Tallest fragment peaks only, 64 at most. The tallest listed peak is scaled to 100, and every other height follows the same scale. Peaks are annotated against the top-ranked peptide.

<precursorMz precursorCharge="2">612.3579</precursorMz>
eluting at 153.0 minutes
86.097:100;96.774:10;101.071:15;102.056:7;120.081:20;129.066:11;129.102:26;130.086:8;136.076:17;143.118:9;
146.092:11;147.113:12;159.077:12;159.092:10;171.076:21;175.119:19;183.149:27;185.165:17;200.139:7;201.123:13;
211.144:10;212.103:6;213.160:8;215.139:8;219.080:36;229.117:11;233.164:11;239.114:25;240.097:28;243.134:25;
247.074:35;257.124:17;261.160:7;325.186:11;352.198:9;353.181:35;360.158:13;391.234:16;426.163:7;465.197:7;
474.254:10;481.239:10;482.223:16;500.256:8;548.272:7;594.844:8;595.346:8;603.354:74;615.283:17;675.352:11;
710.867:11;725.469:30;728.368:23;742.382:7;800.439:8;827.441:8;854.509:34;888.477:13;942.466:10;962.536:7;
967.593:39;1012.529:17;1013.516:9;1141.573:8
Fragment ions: 86.097 immonium L/I; 101.071 a1; 102.056 immonium E; 175.119 y1; 183.149 internal-LP-CO; 211.144 internal-LP; 215.139 internal-LE-CO; 239.114 b2-H2O; 240.097 b2-NH3; 243.134 internal-LE; 257.124 b2; 352.198 b3-H2O; 353.181 b3-NH3; 481.239 b4-H2O; 482.223 b4-NH3; 603.354 prec-H2O^2; 725.469 y6; 854.509 y7; 967.593 y8
Sequence: QQLELPIQVR, probable
PTMs: none | Error: -1.7 ppm | Share of listed intensity explained: 48% | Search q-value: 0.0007 | Residues whose order the peaks leave open: L5-V9

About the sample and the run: Conditions of this sample: organism: Synechococcus; treatment: cyanophage infection. Enzyme used for proteolysis: trypsin. Instrument: Q Exactive (fragmentation by HCD).